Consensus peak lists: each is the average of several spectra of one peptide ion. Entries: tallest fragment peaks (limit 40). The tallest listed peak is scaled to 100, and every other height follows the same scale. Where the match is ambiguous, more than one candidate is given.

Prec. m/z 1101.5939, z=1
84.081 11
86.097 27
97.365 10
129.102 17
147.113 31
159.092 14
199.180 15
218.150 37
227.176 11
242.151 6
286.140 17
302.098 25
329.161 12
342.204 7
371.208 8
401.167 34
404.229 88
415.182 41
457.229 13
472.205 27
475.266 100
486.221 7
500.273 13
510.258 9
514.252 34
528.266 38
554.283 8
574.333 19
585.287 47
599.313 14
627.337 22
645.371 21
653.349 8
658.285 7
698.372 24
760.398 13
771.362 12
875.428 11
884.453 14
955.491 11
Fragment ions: y4 = 475.266; y3 = 404.229; int IDDA = 415.182; b5 = 528.266; y2 = 218.150; int DDAV = 401.167; y1 = 147.113; imm(L/I) = 86.097; int DDA = 302.098; b7 = 698.372; b6 = 627.337; y6 = 645.371; y5 = 574.333; int DAV = 286.140; y1-H2O = 129.102; a2 = 199.180; imm(W) = 159.092; b8 = 884.453; y7 = 760.398; a5 = 500.273; b4 = 457.229; int AWA = 329.161; b2 = 227.176; imm(K-NH3) = 84.081; y8 = 875.428; b9 = 955.491; b5-H2O = 510.258; b3 = 342.204; int AVA = 242.151
Suggested sequence: LIDDAVAWAK (almost certain, 99%)
PTMs: none; Theoretical neutral mass: 1100.5866 Da; Source protein: Transaldolase B (talB, P0A870); Residues whose order the peaks leave open: none

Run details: Species of origin: Escherichia coli. MS/MS fragmentation: HCD.